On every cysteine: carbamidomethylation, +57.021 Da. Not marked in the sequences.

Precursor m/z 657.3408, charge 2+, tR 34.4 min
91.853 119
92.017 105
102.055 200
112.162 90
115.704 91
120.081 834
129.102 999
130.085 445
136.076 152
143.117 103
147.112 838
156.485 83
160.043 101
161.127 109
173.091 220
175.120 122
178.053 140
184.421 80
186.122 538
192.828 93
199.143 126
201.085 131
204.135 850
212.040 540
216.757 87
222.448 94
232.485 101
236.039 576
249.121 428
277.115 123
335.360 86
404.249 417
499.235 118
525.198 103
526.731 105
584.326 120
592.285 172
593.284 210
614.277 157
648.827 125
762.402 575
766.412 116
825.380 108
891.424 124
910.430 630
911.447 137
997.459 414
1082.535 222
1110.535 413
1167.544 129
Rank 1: AENLRNPDSLGK
Posterior probability: 99%
Calculated mass: 1312.6735 Da | Precursor error: -4.9 ppm | Share of listed intensity explained: 50% | Precursor neutral mass: 1312.667 Da
Ion assignments: 147.112 (y1), 204.135 (y2), 404.249 (y4), 201.085 (b2), 584.326 (b5), 910.430 (b8), 997.459 (b9), 499.235 (b9^2+), 1110.535 (b10), 129.102 (y1-H2O), 130.085 (y1-NH3), 186.122 (y2-H2O), 173.091 (a2), 648.827 (prec-NH3^2+), 102.055 (immonium E)

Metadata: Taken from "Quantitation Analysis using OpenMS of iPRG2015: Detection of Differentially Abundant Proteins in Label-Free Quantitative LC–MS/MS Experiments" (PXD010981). The sample material stems from Saccharomyces cerevisiae. Sample conditions: strain: S288c (ATCC 204508); material: tryptic digest of whole cells with spiked-in protein digests; spike-in mixture: sample 1. Proteolytic enzyme: trypsin. The fragmentation method was HCD, and the measurements were made on Q Exactive.